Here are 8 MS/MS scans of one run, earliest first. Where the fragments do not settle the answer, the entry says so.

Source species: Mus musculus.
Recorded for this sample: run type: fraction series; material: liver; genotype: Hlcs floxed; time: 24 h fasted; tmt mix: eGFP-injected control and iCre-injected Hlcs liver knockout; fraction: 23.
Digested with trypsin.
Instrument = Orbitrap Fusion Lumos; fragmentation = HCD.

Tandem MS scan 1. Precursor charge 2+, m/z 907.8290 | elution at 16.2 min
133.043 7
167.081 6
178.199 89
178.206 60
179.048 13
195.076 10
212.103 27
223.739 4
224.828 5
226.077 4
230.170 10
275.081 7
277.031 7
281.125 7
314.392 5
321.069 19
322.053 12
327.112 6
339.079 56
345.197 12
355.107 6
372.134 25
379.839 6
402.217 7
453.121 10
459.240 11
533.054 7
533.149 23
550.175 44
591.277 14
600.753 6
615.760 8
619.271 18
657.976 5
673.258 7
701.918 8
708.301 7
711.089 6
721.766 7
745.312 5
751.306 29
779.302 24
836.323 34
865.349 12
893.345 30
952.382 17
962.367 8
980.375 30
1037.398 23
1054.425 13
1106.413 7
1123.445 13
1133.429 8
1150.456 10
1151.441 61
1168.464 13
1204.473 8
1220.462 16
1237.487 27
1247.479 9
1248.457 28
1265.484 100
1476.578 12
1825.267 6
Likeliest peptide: (+229.16)-DGGC(+57.02)C(+57.02)GGSGNNPNC(+57.02)C(+57.02)
Assignment confidence: 99%
Peaks accounted for:
ion	m/z
Imm-C(cam)	133.04
y1	179.05
internal NP	212.10
whole tag	230.17
internal NC(+57.02)	275.08
y2-H2O	321.07
y2	339.08
b1	345.20
internal PNC(+57.02)	372.13
b2	402.22
y3	453.12
b3	459.24
y4-NH3	533.15
y4	550.18
a4	591.28
b4	619.27
a5	751.31
b5	779.30
b6	836.32
a7	865.35
b7	893.35
a8	952.38
b8-H2O	962.37
b8	980.38
b9	1037.40
a10	1123.45
b10-H2O	1133.43
b10	1151.44
a11	1237.49
b11-H2O	1247.48
b11-NH3	1248.46
b11	1265.48
b13	1476.58

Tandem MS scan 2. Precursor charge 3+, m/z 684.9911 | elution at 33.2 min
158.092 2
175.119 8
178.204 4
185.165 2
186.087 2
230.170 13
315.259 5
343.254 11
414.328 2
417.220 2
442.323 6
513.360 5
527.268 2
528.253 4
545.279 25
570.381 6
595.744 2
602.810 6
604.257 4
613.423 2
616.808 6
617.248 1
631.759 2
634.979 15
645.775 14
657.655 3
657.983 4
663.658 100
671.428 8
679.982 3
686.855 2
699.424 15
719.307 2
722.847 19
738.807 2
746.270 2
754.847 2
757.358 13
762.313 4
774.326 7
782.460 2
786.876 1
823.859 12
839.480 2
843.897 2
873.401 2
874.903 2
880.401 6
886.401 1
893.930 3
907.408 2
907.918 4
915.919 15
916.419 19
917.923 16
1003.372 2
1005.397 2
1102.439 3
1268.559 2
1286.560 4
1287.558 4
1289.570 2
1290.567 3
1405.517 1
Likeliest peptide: (+229.16)-LVAGEM(+15.99)GQNEPDQGGQR and a sodium ion in place of a proton (+21.982 Da), position not fixed by the fragments
Assignment confidence: 90%
Peaks accounted for:
ion	m/z
y1-NH3	158.09
y1	175.12
whole tag	230.17
a1	315.26
b1	343.25
a2	414.33
y4	417.22
b2	442.32
b3	513.36
y5-NH3	528.25
y5	545.28
b4	570.38
y11-NH3^2+	595.74
y11^2+	604.26
precursor-CH4SO^3+	663.66
a5	671.43
b5	699.42
y7	757.36
b6-CH4SO	782.46
b7-CH4SO	839.48
y9-NH3	1005.40

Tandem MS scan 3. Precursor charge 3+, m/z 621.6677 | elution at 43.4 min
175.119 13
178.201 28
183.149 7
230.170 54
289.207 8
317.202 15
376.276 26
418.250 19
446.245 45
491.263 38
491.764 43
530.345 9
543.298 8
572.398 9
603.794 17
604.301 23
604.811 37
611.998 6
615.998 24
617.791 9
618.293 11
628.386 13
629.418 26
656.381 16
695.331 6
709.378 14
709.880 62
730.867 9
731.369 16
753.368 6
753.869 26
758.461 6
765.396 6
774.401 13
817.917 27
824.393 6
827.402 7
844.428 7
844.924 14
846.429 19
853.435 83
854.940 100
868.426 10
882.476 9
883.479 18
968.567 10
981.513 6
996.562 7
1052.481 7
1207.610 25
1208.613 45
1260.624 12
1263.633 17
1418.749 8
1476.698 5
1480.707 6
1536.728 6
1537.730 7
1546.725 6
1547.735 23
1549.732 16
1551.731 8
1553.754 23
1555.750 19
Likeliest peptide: (+229.16)-SEPIPESNEGPVK(+229.16) with a sodium ion in place of a proton (+21.982 Da); the site is not settled
Assignment confidence: 90%
Peaks accounted for:
ion	m/z
whole tag	230.17
a1	289.21
b1	317.20
y1	376.28
a2	418.25
b2	446.25
y7^2+	491.26
y7^2+ 13C	491.76
b3	543.30
y3	572.40
precursor-NH3^3+	616.00
a4	628.39
y4	629.42
b4	656.38
y11^2+	709.38
b6	882.48
y7	981.51
y9	1207.61

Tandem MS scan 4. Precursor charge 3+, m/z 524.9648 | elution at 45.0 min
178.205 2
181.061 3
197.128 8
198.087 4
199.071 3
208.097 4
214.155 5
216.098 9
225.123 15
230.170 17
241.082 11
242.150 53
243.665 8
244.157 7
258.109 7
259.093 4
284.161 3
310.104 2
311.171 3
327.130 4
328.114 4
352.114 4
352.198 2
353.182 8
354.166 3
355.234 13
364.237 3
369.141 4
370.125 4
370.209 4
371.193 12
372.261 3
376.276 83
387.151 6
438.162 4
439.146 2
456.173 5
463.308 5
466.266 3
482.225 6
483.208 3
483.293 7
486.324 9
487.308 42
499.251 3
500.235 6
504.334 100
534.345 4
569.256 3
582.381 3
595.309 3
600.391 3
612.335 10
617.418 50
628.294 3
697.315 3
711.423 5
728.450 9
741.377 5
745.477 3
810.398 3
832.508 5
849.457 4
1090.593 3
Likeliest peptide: LQLQEESQLQK(+229.16)
Assignment confidence: 99%
Peaks accounted for:
ion	m/z
internal SQ-H2O	198.09
a2	214.16
internal SQ	216.10
b2-NH3	225.12
whole tag	230.17
internal EE-H2O	241.08
b2	242.15
y2-NH3^2+	244.16
internal QE	258.11
internal EE	259.09
internal LQE-H2O	353.18
b3	355.23
internal QEE-H2O	369.14
internal QLQ	370.21
internal LQE	371.19
y1	376.28
internal QEE	387.15
b4-NH3	466.27
b4	483.29
y2-H2O	486.32
y2-NH3	487.31
internal QLQE	499.25
internal LQEE	500.24
y2	504.33
b5-NH3	595.31
y3-NH3	600.39
b5	612.34
y3	617.42
y4-NH3	728.45
b6	741.38
y4	745.48
b7-H2O	810.40
y5	832.51
y7	1090.59

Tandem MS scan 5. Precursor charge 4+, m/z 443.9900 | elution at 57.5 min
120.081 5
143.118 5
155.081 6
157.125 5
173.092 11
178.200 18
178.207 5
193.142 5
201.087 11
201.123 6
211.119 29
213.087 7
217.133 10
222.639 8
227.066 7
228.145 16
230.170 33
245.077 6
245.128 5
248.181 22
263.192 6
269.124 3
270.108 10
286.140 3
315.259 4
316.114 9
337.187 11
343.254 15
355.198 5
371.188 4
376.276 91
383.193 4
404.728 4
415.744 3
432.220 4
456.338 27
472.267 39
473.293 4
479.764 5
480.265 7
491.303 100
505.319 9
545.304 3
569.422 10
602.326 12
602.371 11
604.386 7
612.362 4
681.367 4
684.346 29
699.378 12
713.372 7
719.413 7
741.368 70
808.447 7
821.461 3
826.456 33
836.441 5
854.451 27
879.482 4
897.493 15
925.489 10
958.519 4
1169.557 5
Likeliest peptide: ARPFPDGLAEDIDK(+229.16)
Assignment confidence: 99%
Peaks accounted for:
ion	m/z
Imm-F	120.08
internal AE-CO	173.09
internal AE	201.09
b2-NH3	211.12
internal PD	213.09
internal PF-CO	217.13
internal ED-H2O	227.07
b2	228.15
whole tag	230.17
internal ED	245.08
internal PF	245.13
internal PDG	270.11
internal DGL	286.14
internal AED	316.11
b7^2+	371.19
y1	376.28
internal PDGL	383.19
b4	472.27
y2-H2O	473.29
y2	491.30
y8^2+	545.30
y3	604.39
b6	684.35
a7	713.37
y4	719.41
b7	741.37
a8	826.46
b8-H2O	836.44
b8	854.45
a9	897.49
b9	925.49
b11	1169.56

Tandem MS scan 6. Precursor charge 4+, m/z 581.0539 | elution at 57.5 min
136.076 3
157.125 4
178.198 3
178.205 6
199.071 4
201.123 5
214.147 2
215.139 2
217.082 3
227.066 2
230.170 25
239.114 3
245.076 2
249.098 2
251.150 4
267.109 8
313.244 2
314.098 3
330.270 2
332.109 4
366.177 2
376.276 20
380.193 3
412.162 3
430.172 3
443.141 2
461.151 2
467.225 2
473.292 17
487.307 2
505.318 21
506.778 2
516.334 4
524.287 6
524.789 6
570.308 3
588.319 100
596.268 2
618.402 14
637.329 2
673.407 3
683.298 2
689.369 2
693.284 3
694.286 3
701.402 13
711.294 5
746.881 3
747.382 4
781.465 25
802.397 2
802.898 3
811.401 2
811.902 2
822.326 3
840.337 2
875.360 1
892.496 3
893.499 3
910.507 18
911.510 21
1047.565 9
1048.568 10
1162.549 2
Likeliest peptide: K(+229.16)DDLEDTDIHEYLEK(+229.16)
Assignment confidence: 95%
Peaks accounted for:
ion	m/z
Imm-Y	136.08
internal DT-H2O	199.07
internal DT	217.08
internal ED-H2O	227.07
whole tag	230.17
internal HE-CO	239.11
internal ED	245.08
internal HE-H2O	249.10
internal IH	251.15
internal HE	267.11
internal DTD-H2O	314.10
a1	330.27
internal DTD	332.11
internal DIH	366.18
y1	376.28
internal IHE	380.19
internal HEY-H2O	412.16
internal HEY	430.17
internal EDTD	461.15
internal TDIH	467.23
b2	473.29
y2-H2O	487.31
y2	505.32
y6^2+	524.29
y6^2+ 13C	524.79
b3-H2O	570.31
b3	588.32
y3	618.40
a4	673.41
b4	701.40
y4	781.47
y5-H2O	892.50
y5-H2O 13C	893.50
y5	910.51
y5 13C	911.51
y6	1047.57
y6 13C	1048.57

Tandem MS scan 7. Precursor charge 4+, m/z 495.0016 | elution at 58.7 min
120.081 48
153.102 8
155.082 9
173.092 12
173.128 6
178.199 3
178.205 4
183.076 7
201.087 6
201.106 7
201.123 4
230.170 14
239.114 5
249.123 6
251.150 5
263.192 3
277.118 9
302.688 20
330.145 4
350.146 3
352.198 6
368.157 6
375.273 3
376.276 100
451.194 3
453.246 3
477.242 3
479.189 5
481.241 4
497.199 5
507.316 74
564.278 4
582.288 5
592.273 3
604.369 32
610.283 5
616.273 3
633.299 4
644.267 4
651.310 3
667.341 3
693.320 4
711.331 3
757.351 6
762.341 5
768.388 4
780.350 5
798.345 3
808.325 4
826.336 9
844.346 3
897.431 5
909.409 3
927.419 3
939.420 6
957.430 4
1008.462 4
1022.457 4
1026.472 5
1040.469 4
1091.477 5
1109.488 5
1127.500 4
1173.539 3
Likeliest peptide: EAFEETHLTSLDPMK(+229.16)
Assignment confidence: 90%
Peaks accounted for:
ion	m/z
Imm-F	120.08
a2	173.09
internal SL-CO	173.13
b2-H2O	183.08
b2	201.09
internal SL	201.12
whole tag	230.17
internal TH	239.11
internal FE-CO	249.12
internal HL	251.15
internal FE	277.12
y3^2+	302.69
b3-H2O	330.15
internal ETH-H2O	350.15
internal THL	352.20
internal ETH	368.16
y1	376.28
internal THLT	453.25
internal ETHL	481.24
internal EETH	497.20
y2	507.32
y3	604.37
b7-H2O	826.34
b7	844.35
b8-H2O	939.42
b8	957.43
b9-H2O	1040.47
b10-H2O	1127.50

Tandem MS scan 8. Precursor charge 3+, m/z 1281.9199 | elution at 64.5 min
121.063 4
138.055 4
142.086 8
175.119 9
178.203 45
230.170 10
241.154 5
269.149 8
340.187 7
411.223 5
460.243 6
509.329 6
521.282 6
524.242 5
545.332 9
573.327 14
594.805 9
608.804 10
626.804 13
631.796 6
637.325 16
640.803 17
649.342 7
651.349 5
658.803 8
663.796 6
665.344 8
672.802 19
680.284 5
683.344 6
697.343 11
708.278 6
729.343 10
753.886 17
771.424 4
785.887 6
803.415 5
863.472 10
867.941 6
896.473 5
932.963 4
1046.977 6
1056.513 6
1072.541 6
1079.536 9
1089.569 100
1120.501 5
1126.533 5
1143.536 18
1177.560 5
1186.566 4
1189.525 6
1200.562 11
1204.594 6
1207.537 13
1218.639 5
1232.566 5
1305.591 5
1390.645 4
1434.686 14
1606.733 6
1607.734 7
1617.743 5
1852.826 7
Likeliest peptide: (+229.16)-M(+31.99)MLPPEC(+57.02)SHLLVEEYM(+15.99)GDTEDPETLQAQFR
Assignment confidence: 70%
Not ruled out: (+229.16)-MM(+31.99)LPPEC(+57.02)SHLLVEEYM(+15.99)GDTEDPETLQAQFR [20%]
Localization is not certain.
Peaks accounted for (best match):
ion	m/z
y1	175.12
whole tag	230.17
y4	521.28
b2	524.24
b3	637.33
y5	649.34
y11-NH3^2+	658.80
b9-H2O^2+	663.80
b9^2+	672.80
internal PPEC(+57.02)SH	708.28
b10^2+	729.34
b11^2+	785.89
y7	863.47
y9-NH3	1072.54
y9	1089.57
b7	1120.50
b8-H2O	1189.53
y10	1204.59
b8	1207.54
y12	1434.69
y14	1606.73
y14 13C	1607.73
y16-CH4SO	1852.83